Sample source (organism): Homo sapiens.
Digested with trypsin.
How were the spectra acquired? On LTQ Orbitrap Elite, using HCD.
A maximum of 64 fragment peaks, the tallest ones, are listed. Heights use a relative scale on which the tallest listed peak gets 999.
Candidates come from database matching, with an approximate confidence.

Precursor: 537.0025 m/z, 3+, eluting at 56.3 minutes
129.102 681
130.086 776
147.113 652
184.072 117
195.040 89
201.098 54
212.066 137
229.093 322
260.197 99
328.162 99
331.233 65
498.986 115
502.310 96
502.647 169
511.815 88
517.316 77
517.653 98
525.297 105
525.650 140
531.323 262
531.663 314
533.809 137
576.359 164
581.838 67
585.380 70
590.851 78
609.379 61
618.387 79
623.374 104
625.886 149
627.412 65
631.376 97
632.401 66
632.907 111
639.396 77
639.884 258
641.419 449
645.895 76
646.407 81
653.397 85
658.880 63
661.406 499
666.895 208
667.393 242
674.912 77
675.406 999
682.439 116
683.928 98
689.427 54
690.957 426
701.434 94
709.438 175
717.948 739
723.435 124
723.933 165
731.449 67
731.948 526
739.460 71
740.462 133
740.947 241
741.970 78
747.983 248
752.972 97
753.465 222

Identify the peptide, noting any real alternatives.
NNVLAIRREIVALK (near certain)

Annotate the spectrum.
{"b12 2+": 675.406, "y1-NH3": 130.086, "y1-H2O": 129.102, "y1": 147.113, "b13 2+": 731.948, "y11 2+": 641.419, "y12 2+": 690.957, "b2": 229.093, "precursor-NH3 3+": 531.323, "b11 2+": 639.884, "y13 2+": 747.983, "b12-NH3 2+ M+1": 667.393, "b12-NH3 2+": 666.895, "b13-NH3 2+ M+1": 723.933, "b9 2+": 533.809, "b2-NH3": 212.066, "b13-NH3 2+": 723.435, "y12-NH3 2+": 682.439, "y13 3+": 498.986, "y11-NH3 2+": 632.907, "b9-NH3 2+": 525.297, "y2": 260.197, "b3": 328.162, "b11-NH3 2+": 631.376, "y13-NH3 2+": 739.460, "b10-NH3 2+": 581.838, "y3": 331.233, "a2": 201.098}